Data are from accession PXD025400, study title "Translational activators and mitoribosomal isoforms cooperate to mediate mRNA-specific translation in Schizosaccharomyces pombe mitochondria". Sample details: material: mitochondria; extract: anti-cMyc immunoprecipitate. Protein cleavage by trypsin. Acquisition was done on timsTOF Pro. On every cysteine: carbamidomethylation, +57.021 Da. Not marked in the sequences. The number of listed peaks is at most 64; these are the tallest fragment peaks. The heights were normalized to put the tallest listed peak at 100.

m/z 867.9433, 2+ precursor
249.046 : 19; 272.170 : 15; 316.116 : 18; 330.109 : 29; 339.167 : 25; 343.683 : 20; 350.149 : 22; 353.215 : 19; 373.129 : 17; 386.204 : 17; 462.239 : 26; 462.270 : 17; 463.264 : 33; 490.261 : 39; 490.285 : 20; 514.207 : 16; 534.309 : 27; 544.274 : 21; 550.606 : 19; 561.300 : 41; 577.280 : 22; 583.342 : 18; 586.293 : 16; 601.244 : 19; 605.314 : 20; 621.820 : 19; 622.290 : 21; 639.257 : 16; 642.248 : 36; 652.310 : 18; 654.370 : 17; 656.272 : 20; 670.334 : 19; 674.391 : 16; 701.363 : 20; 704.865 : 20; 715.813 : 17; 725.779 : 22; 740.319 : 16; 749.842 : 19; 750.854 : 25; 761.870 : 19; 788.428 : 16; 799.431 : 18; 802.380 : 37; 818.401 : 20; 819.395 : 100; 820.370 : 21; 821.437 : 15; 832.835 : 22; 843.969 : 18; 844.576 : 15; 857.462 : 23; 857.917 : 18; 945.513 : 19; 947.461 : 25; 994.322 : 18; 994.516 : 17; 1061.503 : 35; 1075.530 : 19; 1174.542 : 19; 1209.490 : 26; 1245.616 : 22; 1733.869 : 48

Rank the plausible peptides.
1. VLNYAINQSSNQDLR (99%)

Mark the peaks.
819.395: y7
947.461: y8
1061.503: y9
1245.616: y11
761.870: y13^2
818.401: y14^2
490.261: b4
561.300: b5
674.391: b6
788.428: b7
386.204: y3-NH3
802.380: y7-NH3
544.274: b5-NH3
462.270: a4

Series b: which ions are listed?
b4, b5, b6 and b7.

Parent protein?
AP-1 complex subunit beta-1 (apl2, O43079), residues 509 to 523.

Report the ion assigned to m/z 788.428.
Peak at m/z 788.428, assigned b7: the first 7 residues (VLNYAIN), charge 1+.

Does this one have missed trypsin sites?
Count: 0.